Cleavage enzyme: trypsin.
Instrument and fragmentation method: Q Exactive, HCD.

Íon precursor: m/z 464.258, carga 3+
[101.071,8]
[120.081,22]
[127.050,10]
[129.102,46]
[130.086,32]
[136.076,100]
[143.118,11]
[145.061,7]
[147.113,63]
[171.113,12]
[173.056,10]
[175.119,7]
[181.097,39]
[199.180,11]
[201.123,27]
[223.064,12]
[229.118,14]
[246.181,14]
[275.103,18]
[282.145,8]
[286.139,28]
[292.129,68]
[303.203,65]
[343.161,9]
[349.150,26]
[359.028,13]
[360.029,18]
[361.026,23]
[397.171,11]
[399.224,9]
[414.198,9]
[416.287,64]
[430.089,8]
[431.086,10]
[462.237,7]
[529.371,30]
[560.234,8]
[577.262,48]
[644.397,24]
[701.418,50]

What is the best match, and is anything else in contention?
YQGLDIGDIIGVK
P(correct): 99%
Other possibilities: none found

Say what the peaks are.
147.113 → y1
246.181 → y2
303.203 → y3
416.287 → y4
529.371 → y5
644.397 → y6
701.418 → y7
292.129 → b2
349.150 → b3
462.237 → b4
577.262 → b5
129.102 → y1-18
130.086 → y1-17
275.103 → b2-17
560.234 → b5-17
143.118 → GL-28 internal
145.061 → GD-28 internal
171.113 → GL internal
173.056 → GD internal
201.123 → LD-28 internal
229.118 → LD internal
286.139 → GLD internal
399.224 → GLDI internal
414.198 → QGLD internal
101.071 → imm Q
136.076 → imm Y